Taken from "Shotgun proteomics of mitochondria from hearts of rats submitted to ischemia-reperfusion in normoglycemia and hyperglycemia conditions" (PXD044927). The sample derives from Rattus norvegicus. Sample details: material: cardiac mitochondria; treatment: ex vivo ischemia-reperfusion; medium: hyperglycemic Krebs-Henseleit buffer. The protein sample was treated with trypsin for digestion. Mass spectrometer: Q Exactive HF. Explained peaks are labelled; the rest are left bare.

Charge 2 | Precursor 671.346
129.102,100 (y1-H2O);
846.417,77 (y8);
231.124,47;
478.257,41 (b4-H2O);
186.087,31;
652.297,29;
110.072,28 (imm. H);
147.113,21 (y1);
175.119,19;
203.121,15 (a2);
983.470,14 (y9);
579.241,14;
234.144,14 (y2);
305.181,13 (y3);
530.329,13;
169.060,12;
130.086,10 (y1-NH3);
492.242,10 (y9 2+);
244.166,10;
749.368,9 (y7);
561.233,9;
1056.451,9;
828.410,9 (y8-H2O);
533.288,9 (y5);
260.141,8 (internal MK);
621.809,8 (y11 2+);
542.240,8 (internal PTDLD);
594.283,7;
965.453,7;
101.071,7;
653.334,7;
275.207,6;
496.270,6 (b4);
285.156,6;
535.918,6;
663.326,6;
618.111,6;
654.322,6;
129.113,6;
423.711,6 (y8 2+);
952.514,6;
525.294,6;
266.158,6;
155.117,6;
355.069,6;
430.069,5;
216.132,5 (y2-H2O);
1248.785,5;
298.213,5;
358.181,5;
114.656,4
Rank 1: VMKHPTDLDASK
Confidence in the match: near certain
Runners-up: nothing close
Calculated mass: 1340.6758 Da | Intensity explained: 56% | Neutral mass: 1340.677 Da